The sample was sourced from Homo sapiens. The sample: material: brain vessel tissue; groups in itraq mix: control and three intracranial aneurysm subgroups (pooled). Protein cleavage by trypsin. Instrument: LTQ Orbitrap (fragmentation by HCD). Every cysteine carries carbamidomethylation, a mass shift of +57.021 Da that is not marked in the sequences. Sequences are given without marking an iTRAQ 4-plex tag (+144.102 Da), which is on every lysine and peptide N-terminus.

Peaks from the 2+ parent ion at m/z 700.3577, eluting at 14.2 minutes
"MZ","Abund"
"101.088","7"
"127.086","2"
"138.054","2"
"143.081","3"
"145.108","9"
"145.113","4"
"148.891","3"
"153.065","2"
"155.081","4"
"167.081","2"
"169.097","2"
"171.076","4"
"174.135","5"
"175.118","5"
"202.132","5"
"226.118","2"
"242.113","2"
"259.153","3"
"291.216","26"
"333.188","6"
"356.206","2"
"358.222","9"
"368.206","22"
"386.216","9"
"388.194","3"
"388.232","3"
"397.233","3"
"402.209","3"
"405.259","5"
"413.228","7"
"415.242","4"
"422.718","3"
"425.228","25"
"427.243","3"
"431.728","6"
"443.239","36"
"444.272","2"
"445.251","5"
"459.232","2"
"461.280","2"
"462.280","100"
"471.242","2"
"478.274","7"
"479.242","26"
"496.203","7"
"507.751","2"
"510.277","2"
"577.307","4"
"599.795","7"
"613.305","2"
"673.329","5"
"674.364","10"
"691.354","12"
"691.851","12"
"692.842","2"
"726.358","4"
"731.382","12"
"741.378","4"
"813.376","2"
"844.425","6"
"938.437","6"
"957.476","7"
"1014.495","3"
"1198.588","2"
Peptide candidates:
1. GPSGP(ox)P(ox)GPDGNK - 90%
Precursor mass error: +1.8 ppm; Explained intensity: 81%; Bond coverage: 10 of 11; From protein: Collagen alpha-2(I) chain (COL1A2, P08123); Taxon: Homo sapiens; Observed mass: 1398.701 Da
Fragment annotation: int GP-CO = 127.086 | int GP(ox)-CO = 143.081 | cleaved tag = 145.108 | int GP = 155.081 | int GP(ox) = 171.076 | a1 = 174.135 | b1 = 202.132 | int PSG = 242.113 | y1 = 291.216 | a3 = 358.222 | b3-H2O = 368.206 | b3 = 386.216 | y2-NH3 = 388.232 | y2 = 405.259 | a4 = 415.242 | y7(2+) = 422.718 | b4-H2O = 425.228 | b4 = 443.239 | y3-H2O = 444.272 | y3-NH3 = 445.251 | y3 = 462.280 | y8(2+) = 479.242 | int P(ox)P(ox)GPD = 496.203 | y9(2+) = 507.751 | y4 = 577.307 | y11(2+) = 599.795 | y5 = 674.364 | precursor-H2O(2+) = 691.354 | precursor-NH3(2+) = 691.851 | b7 = 726.358 | y6 = 731.382 | y7 = 844.425 | b9 = 938.437 | y8 = 957.476 | y9 = 1014.495 | y11 = 1198.588